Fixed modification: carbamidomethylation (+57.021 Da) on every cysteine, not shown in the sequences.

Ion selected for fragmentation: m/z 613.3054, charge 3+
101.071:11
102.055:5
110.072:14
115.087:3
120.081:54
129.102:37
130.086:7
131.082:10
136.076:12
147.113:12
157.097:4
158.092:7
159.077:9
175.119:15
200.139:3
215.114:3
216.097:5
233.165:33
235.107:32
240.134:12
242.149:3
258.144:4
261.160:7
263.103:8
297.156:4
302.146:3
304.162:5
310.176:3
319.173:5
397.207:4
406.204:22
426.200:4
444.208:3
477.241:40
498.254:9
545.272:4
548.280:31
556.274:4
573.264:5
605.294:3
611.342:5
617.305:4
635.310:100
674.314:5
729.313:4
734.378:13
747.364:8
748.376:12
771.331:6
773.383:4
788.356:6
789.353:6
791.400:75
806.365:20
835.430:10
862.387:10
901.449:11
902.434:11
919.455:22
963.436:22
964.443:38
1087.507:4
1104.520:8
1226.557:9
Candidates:
1. EKGEFTNLQGVSAASSGR | 0.99
Formula: C76H124N24O29
Precursor mass error: -1.2 ppm
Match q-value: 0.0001
Measured neutral mass: 1836.894 Da
Peaks accounted for:
635.31 → y7
791.40 → y9
120.08 → imm F
477.24 → y5
129.10 → internal GV-CO
548.28 → y6
919.46 → b8
406.20 → y4
806.37 → b7
175.12 → y1
734.38 → y8
240.13 → b2-H2O
901.45 → b8-H2O
101.07 → imm Q
131.08 → internal SA-CO
159.08 → internal SA
158.09 → y1-NH3
788.36 → b7-H2O
319.17 → y3
674.31 → b6-H2O
573.26 → b5-H2O
216.10 → internal TN
102.06 → a1
426.20 → b4-H2O
773.38 → y9-H2O
1087.51 → b10-NH3
297.16 → b3-H2O
617.31 → y7-H2O
258.14 → b2
157.10 → internal GV
242.15 → internal LQ
215.11 → y2-NH3
302.15 → y3-NH3
444.21 → b4

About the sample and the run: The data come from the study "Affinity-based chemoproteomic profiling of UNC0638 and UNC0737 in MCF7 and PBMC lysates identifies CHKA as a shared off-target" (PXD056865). Material from Homo sapiens was analysed. Experimental condition: strain: MCF7; material: whole cell lysate; extract: affinity pull-down on immobilised UNC0965 (biotinylated UNC0638). Proteolysis: trypsin. Instrument used: Q Exactive. Peaks come from MaxQuant's processed lists, in which most multiply charged fragments are given as 1+.